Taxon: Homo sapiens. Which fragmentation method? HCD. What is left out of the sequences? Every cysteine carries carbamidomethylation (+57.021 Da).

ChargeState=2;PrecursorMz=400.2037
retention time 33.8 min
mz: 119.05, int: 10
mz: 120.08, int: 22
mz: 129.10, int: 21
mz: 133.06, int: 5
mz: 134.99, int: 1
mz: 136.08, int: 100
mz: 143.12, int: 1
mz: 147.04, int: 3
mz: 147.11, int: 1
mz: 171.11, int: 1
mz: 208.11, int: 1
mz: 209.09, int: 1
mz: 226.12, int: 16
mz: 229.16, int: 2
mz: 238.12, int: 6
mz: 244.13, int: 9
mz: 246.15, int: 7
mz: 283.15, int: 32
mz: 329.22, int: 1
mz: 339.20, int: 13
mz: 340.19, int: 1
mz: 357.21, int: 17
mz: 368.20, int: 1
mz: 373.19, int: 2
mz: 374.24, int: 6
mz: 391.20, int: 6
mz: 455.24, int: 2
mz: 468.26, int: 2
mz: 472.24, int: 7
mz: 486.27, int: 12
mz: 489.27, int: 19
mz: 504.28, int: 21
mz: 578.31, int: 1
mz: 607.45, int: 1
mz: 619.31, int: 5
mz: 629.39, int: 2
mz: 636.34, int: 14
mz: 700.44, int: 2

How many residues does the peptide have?
Residue count: 6.

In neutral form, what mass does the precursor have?
From (m/z − 1.00728) × 2 we get 798.393 Da.

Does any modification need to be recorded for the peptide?
Negative.

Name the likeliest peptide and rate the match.
#1 YFDKLN (confidence 99%)

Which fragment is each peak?
133.06 = y1 +N | 246.15 = y2 +L | 374.24 = y3 +K | 489.27 = y4 +D | 636.34 = y5 +F | 357.21 = y3-NH3 | 472.24 = y4-NH3 | 619.31 = y5-NH3 | 283.15 = a2 | 391.20 = precursor-H2O(2+) | 244.13 = int DK | 504.28 = int FDKL | 120.08 = F immonium | 136.08 = Y immonium